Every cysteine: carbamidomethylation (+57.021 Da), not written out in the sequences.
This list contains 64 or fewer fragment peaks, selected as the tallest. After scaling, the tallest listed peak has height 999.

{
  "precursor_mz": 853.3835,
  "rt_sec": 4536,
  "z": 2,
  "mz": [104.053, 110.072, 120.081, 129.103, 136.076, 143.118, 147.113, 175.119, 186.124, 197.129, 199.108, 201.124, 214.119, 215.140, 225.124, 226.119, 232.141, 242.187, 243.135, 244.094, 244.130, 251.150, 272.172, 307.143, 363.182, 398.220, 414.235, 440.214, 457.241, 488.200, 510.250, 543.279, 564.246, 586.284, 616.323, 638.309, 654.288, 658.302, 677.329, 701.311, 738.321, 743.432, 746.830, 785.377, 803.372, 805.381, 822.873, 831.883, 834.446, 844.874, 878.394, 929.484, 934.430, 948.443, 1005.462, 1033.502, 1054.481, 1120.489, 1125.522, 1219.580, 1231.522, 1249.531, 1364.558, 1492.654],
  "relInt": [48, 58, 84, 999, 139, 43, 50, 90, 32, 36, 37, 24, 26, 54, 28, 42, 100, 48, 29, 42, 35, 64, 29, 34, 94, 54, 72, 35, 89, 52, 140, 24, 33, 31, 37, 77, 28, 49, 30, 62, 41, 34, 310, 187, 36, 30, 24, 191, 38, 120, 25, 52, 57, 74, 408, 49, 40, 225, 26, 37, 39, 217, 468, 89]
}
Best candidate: [+43.0058]-GIKDEDGYFQFMGR, high
Calculated monoisotopic mass: 1704.7566 Da; Explained intensity: 58%; Backbone bonds with an ion: 13 of 13; Residues whose order the peaks leave open: none
Marked peaks: 104.05 -> immonium M, 120.08 -> immonium F, 136.08 -> immonium Y, 175.12 -> y1+, 186.12 -> a2+, 214.12 -> b2+, 232.14 -> y2+, 242.19 -> internal IK, 244.13 -> internal KD, 363.18 -> y3+, 440.21 -> b4-NH3+, 457.24 -> b4+, 488.20 -> internal KDED, 510.25 -> y4+, 586.28 -> b5+, 638.31 -> y5+, 701.31 -> b6+, 738.32 -> y12-NH3++, 746.83 -> y12++, 785.38 -> y6+, 803.37 -> y13++, 844.87 -> prec-NH3++, 948.44 -> y7+, 1005.46 -> y8+, 1120.49 -> y9+, 1231.52 -> y10-H2O+, 1249.53 -> y10+, 1364.56 -> y11+, 1492.65 -> y12+

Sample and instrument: Sample organism: Homo sapiens. Sample details: material: kidney tissue; method: LC-MS/MS, Q Exactive HF. Proteins were subjected to digestion with trypsin. Fragmentation was carried out by HCD.